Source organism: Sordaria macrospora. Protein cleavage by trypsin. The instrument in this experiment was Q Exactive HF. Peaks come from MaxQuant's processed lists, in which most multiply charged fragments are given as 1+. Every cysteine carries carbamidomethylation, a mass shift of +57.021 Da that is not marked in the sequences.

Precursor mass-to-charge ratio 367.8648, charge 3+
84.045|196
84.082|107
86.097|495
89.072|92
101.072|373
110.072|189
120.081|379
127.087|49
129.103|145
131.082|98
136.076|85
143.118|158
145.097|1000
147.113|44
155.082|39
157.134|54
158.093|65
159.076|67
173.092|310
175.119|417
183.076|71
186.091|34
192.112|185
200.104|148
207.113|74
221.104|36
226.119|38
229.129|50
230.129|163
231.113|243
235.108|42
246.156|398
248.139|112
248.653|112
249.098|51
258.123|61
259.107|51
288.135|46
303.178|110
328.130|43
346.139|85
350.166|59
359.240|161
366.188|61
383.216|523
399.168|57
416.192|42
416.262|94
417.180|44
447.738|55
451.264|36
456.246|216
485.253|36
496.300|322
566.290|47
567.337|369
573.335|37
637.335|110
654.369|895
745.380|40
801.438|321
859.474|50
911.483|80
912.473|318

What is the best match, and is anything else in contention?
TAQFSALHAR (0.99)

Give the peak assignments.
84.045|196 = imm Q-NH3
84.082|107 = unassigned
86.097|495 = imm L/I
89.072|92 = unassigned
101.072|373 = imm Q
110.072|189 = imm H
120.081|379 = imm F
127.087|49 = unassigned
129.103|145 = unassigned
131.082|98 = int SA-CO
136.076|85 = unassigned
143.118|158 = unassigned
145.097|1000 = a2
147.113|44 = unassigned
155.082|39 = b2-H2O
157.134|54 = unassigned
158.093|65 = y1-NH3
159.076|67 = int SA
173.092|310 = b2
175.119|417 = y1
183.076|71 = unassigned
186.091|34 = unassigned
192.112|185 = y3²⁺
200.104|148 = int AQ
207.113|74 = int FS-CO
221.104|36 = unassigned
226.119|38 = unassigned
229.129|50 = y2-NH3
230.129|163 = unassigned
231.113|243 = unassigned
235.108|42 = int FS
246.156|398 = y2
248.139|112 = unassigned
248.653|112 = y4²⁺
249.098|51 = unassigned
258.123|61 = unassigned
259.107|51 = unassigned
288.135|46 = unassigned
303.178|110 = unassigned
328.130|43 = unassigned
346.139|85 = unassigned
350.166|59 = unassigned
359.240|161 = unassigned
366.188|61 = y3-NH3
383.216|523 = y3
399.168|57 = unassigned
416.192|42 = unassigned
416.262|94 = unassigned
417.180|44 = unassigned
447.738|55 = unassigned
451.264|36 = unassigned
456.246|216 = y8-H2O²⁺
485.253|36 = unassigned
496.300|322 = y4
566.290|47 = unassigned
567.337|369 = y5
573.335|37 = unassigned
637.335|110 = unassigned
654.369|895 = y6
745.380|40 = unassigned
801.438|321 = y7
859.474|50 = unassigned
911.483|80 = y8-H2O
912.473|318 = y8-NH3

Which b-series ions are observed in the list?
b2.

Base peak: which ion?
You are looking at a2 at m/z 145.097, which corresponds to the first 2 residues (TA), charge 1+, minus CO.